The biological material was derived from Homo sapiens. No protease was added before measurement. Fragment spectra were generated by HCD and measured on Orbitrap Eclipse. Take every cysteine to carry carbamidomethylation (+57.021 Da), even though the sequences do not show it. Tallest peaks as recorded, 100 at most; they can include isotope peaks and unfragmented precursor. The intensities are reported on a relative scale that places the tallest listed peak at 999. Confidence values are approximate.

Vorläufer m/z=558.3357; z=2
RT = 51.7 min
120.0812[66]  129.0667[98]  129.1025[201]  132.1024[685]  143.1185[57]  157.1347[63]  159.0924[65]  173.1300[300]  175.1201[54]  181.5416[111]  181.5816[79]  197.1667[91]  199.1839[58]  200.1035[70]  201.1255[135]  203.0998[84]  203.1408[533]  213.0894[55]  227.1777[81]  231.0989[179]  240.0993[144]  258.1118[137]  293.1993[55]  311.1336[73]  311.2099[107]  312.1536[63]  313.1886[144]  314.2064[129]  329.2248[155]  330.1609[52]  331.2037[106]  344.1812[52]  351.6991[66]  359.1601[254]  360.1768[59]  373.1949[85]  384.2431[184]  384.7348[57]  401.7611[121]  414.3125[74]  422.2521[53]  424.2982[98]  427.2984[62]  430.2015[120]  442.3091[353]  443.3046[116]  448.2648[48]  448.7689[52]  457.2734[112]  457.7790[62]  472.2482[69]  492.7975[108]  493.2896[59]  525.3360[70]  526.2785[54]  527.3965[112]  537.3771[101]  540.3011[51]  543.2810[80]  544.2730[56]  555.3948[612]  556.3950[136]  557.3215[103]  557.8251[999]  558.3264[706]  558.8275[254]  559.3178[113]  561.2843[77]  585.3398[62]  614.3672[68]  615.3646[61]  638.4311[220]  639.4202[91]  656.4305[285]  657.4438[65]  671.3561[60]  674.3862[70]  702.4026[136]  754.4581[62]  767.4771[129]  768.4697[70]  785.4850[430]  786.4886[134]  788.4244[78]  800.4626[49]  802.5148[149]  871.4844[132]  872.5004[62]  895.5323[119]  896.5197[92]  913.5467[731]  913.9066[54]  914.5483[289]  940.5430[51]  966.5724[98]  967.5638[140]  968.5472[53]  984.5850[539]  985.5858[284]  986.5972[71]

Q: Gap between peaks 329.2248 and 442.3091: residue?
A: Observed difference: 113.0843. Matching residue: leucine or isoleucine (L/I). Residue mass: 113.0841.

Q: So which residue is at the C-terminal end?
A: That is leucine or isoleucine (L/I).

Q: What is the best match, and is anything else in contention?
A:
  KSILLTEQAL (confident)

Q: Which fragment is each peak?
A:
913.55: b8
132.10: y1
555.39: b5
984.59: b9
203.14: y2
785.49: b7
442.31: b4
173.13: internal-SI-CO
914.55: b8 13C
656.43: b6
985.59: b9 13C
359.16: internal-TEQ
638.43: b6-H2O
384.24: b7-H2O²⁺
231.10: internal-TE
329.22: b3
240.10: internal-EQ-H2O
313.19: y3-H2O
967.56: b9-NH3
258.11: internal-EQ
556.40: b5 13C
201.13: internal-SI
786.49: b7 13C
767.48: b7-H2O
430.20: internal-TEQA
895.53: b8-H2O
527.40: a5
457.27: b8²⁺
492.80: b9²⁺
311.21: b3-H2O
331.20: y3
537.38: b5-H2O
424.30: b4-H2O
966.57: b9-H2O
896.52: b8-NH3
639.42: b6-NH3
227.18: internal-IL
543.28: y5-H2O
561.28: y5
414.31: a4
986.60: b9 13C2
674.39: y6
768.47: b7-NH3
200.10: internal-QA
472.25: internal-LTEQ
457.78: b8²⁺ 13C
427.30: internal-SILL
199.18: internal-IL-CO
384.73: b7-NH3²⁺
544.27: y5-NH3
213.09: internal-TE-H2O
448.77: b8-NH3²⁺
448.26: b8-H2O²⁺

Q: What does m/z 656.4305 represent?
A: For m/z 656.4305, the assignment is b6: the first 6 residues (KSILLT), charge 1+.

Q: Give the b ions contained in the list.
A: b3, b4, b5, b6, b7, b8 and b9.

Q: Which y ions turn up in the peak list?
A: y1, y2, y3, y5 and y6.

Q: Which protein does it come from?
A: Extracellular glycoprotein lacritin (LACRT, Q9GZZ8), residues 90 to 99.